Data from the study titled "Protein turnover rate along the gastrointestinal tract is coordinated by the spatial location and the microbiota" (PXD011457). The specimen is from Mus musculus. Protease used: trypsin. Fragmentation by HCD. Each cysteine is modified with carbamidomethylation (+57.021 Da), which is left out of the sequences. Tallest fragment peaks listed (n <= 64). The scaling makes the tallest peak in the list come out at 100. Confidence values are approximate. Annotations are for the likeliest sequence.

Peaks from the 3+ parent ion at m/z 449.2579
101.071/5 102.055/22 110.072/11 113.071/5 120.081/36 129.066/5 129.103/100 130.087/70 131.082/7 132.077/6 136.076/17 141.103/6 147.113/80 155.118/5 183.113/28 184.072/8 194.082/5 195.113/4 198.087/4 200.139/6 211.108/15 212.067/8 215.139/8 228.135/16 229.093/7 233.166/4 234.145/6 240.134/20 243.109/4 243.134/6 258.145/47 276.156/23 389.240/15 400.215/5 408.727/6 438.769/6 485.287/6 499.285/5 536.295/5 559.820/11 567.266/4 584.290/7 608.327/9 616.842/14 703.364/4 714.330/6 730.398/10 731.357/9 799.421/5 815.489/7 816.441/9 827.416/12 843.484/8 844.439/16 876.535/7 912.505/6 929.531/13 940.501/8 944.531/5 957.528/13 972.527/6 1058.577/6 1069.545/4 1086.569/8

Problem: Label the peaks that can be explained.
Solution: imm. Q = 101.071, imm. E = 102.055, imm. F = 120.081, y1-18 = 129.103, y1-17 = 130.087, y1 = 147.113, a2 = 200.139, b2-17 = 211.108, int LE-28 = 215.139, b2 = 228.135, int NN = 229.093, int NQ = 243.109, int LE = 243.134, y2-18 = 258.145, y2 = 276.156, y3 = 389.240, y7(2+) = 438.769, y9(2+) = 559.820, y10-17(2+) = 608.327, y10(2+) = 616.842, b7-17 = 827.416, b7 = 844.439, y7 = 876.535, a8 = 929.531, b8-17 = 940.501, b8 = 957.528

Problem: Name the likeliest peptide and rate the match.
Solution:
1. LNNQARFILEK 0.99

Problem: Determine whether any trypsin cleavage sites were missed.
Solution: 1, after R6.

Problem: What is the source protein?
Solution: DNA topoisomerase 2-alpha (Top2a, Q01320), residues 1047 to 1057; number of other genes with the same peptide: 1.

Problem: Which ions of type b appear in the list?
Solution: b2, b7 and b8.